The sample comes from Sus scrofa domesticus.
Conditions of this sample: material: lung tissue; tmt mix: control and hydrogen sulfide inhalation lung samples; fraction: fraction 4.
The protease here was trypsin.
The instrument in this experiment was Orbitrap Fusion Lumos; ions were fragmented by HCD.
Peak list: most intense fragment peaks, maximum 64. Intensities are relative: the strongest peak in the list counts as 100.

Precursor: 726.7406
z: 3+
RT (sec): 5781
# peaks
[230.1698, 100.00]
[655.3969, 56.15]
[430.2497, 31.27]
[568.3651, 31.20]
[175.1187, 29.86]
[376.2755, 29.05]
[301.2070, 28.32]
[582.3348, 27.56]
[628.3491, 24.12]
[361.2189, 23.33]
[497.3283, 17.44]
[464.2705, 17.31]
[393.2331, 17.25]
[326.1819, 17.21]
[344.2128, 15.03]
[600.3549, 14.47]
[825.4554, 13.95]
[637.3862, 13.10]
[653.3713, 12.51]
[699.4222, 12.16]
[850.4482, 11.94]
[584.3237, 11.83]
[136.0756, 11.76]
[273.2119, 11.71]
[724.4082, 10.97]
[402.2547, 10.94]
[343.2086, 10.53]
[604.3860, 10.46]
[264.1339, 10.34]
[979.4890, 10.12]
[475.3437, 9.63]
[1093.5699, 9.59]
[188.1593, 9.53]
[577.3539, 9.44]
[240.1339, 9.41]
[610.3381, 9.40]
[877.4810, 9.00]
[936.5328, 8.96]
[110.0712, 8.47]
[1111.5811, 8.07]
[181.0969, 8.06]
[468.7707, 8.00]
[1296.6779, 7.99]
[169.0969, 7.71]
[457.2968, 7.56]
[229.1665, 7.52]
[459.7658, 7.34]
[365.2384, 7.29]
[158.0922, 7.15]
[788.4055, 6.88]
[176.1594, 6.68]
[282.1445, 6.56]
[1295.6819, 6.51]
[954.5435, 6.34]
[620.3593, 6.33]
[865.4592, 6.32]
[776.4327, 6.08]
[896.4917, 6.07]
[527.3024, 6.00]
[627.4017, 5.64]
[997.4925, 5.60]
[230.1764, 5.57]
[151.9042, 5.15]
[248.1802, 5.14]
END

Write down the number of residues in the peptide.
It has 22 residues.

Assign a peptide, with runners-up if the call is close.
[TMT6plex]-APVASPTTLGGTATAAPAAPAR - 99%

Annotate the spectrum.
  158.09 y1-NH3+
  175.12 y1+
  230.17 cleaved tag
  240.13 internal-AAP
  273.21 a1+
  301.21 b1+
  326.18 y3-NH3+
  343.21 y3+
  497.33 b3+
  568.37 b4+
  582.33 y6+
  627.40 a5+
  637.39 b5-H2O+
  653.37 y7+
  655.40 b5+
  724.41 y8+
  825.46 y9+
  896.49 y10+
  936.53 b8-H2O+
  954.54 b8+
  1093.57 y13-H2O+
  1111.58 y13+
Probable second peptide in the scan: [TMT6plex]-YALTGDEVK[TMT6plex]/2 at m/z 727.42, with y1+ 376.28, b2+ 464.27, y2+ 475.34, b3+ 577.35, y3+ 604.39, y5+ 776.43, b6+ 850.45, y6+ 877.48, b7+ 979.49